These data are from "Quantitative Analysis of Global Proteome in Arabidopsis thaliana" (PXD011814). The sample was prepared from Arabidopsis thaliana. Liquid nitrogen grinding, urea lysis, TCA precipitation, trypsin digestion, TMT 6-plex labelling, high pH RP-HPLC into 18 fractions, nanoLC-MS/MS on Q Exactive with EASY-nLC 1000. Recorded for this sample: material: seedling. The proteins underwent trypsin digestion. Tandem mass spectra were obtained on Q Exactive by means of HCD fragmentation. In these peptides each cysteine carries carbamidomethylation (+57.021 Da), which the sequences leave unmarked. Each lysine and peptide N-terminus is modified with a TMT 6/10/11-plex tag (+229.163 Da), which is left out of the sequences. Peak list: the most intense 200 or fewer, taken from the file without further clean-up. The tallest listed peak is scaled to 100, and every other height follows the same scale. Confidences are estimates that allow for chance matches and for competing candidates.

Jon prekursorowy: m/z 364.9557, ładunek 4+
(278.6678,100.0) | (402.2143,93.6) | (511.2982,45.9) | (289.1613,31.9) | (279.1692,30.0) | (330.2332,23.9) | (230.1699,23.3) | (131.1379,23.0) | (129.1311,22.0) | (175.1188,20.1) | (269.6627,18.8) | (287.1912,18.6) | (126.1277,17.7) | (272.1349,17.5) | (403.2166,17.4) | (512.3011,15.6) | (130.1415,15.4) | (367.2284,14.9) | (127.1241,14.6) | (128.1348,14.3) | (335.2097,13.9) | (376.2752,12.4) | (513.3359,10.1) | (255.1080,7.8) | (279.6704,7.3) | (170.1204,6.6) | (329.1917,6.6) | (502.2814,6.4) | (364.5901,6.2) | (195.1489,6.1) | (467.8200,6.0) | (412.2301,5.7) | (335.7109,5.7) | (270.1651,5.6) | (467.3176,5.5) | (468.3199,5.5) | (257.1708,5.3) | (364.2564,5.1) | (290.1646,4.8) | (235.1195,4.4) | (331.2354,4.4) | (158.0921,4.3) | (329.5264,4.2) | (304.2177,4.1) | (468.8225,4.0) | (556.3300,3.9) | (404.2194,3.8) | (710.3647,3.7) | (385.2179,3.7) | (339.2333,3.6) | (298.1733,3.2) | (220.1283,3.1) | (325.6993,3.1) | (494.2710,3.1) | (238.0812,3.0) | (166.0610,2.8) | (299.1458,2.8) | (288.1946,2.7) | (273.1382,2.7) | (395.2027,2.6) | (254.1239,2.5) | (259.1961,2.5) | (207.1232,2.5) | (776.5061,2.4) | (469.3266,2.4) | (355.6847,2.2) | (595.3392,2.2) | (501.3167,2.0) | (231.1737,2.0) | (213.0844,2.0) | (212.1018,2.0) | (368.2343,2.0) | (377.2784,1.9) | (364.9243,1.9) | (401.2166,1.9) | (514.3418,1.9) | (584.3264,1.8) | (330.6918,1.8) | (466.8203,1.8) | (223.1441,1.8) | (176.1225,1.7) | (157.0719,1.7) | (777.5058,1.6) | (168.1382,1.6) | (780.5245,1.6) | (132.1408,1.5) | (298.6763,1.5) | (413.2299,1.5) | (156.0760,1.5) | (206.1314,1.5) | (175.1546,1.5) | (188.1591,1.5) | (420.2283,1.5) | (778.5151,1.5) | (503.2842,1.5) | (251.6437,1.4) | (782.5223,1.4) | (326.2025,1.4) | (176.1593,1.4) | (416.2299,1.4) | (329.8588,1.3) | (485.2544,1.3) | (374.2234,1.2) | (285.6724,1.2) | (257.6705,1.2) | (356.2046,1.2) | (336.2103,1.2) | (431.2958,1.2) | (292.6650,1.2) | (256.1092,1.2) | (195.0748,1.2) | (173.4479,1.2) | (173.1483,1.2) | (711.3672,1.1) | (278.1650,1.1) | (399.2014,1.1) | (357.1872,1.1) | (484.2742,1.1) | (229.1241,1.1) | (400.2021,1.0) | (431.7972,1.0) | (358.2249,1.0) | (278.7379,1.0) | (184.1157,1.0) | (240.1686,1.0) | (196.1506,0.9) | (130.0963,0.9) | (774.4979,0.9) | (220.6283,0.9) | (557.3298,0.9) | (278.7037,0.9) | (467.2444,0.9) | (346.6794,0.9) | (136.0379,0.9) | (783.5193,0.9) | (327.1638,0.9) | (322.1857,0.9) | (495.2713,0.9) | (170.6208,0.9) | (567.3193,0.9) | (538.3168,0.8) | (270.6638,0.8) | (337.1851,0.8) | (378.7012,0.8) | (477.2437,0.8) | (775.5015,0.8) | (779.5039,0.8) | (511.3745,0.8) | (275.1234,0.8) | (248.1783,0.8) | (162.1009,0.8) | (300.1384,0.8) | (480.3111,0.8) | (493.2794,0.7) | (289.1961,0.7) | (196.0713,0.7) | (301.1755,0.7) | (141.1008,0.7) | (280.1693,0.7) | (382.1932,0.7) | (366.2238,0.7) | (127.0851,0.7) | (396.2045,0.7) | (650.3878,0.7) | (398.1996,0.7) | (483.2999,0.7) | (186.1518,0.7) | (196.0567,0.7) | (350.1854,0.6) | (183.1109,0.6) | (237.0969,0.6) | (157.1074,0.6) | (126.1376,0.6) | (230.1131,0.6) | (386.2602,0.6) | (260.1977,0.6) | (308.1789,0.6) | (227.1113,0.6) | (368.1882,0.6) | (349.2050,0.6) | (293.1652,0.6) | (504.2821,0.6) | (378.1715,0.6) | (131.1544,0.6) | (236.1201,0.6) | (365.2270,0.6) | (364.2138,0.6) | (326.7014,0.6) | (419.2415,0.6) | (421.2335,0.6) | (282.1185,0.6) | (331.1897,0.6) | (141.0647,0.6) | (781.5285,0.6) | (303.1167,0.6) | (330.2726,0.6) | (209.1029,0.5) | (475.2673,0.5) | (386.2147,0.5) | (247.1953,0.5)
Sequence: HLDDPHHK (90%)
Mods: only the fixed ones; Formula: C59[13C]8H103N17[15N]2O17; Calculated mass: 1455.7988 Da; Precursor error: -3.5 ppm; Bonds covered: 7 of 7; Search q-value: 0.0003
Fragment matches: cleaved tag (230.17) | reporter (131.14) | reporter (129.13) | reporter (126.13) | reporter (130.14) | b1+ (367.23) | reporter (127.12) | reporter (128.13) | y1+ (376.28) | y2+ (513.34) | y2++ (257.17) | b4+ (710.36) | a1+ (339.23) | b3++ (298.17) | y3++ (325.70) | b4++ (355.68) | b3+ (595.34) | cleaved tag isotope (231.17) | b1+ isotope (368.23) | y1+ isotope (377.28) | y2+ isotope (514.34) | reporter isotope (132.14) | b3++ isotope (298.68) | y3++ isotope (326.20) | y4++ (374.22) | y2++ isotope (257.67) | b4+ isotope (711.37) | b1++ (184.12) | b4-H2O++ (346.68) | b2+ (480.31) | y3+ (650.39) | y3++ 2nd isotope (326.70)